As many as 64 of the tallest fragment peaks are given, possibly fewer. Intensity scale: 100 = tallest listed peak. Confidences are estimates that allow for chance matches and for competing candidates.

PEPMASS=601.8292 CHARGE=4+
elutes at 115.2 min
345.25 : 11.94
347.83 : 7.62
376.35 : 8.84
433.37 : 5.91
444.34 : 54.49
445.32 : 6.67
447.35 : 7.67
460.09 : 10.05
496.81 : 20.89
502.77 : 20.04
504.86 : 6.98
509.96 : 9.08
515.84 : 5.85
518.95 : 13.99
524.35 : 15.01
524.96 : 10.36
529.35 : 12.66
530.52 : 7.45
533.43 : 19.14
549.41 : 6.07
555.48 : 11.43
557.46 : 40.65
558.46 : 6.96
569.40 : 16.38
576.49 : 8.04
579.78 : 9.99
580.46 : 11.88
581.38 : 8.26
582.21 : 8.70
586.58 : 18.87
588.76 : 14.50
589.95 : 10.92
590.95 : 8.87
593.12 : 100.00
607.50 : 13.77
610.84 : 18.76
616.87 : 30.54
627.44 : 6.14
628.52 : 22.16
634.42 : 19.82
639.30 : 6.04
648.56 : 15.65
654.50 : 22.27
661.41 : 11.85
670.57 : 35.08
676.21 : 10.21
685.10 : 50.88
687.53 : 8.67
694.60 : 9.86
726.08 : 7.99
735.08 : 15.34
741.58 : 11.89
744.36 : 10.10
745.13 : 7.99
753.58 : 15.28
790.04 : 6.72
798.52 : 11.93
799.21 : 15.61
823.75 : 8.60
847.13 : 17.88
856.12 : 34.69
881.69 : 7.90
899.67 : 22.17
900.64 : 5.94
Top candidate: [TMT6plex]-WLVLGTHTSDEQNHLVVAR
Match confidence: 99%
Mods: a TMT 6/10/11-plex tag on the N-terminus | Chemical formula: C104[13C]4H171N30[15N]O31 | Calculated mass: 2403.2862 Da | Share of listed intensity explained: 60% | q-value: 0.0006 | From protein: Histone-binding protein RBBP7 (RBBP7, Q16576) | Observed mass: 2403.288 Da | Specificity: one end was not made by the enzyme | Order not fixed by the main ion series: W1-L2, S9-D10, V17-R19
Fragment ions: y3 (345.25) | y6 2+ (347.83) | y4 (444.34) | y4 M+1 (445.32) | b7 2+ (518.95) | b2 (529.35) | y9 2+ (533.43) | y5 (557.46) | y5 M+1 (558.46) | b8 2+ (569.40) | y16 3+ (593.12) | b14 3+ (616.87) | b3 (628.52) | y11 2+ (634.42) | b10 2+ (670.57) | y12 2+ (685.10) | y6 (694.60) | b11-H2O 2+ (726.08) | b11 2+ (735.08) | b4 (741.58) | y13 2+ (753.58) | b12-H2O 2+ (790.04) | b5 (798.52) | b12 2+ (799.21) | b13 2+ (856.12) | b6-H2O (881.69) | b6 (899.67) | b6 M+1 (900.64)

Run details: Species sampled: Homo sapiens. Recorded for this sample: run type: fraction series; strain: Jurkat; material: cells; health: T-cell acute lymphoblastic leukemia cell line; time: 4 hours; tmt channels: vehicle (DMSO) x3, ALV1 1 µM, ALV2 1 µM; fraction: 20. The proteins underwent trypsin digestion. Which instrument and fragmentation? Orbitrap Fusion Lumos and CID. Fragment m/z values are accurate only to about 0.5.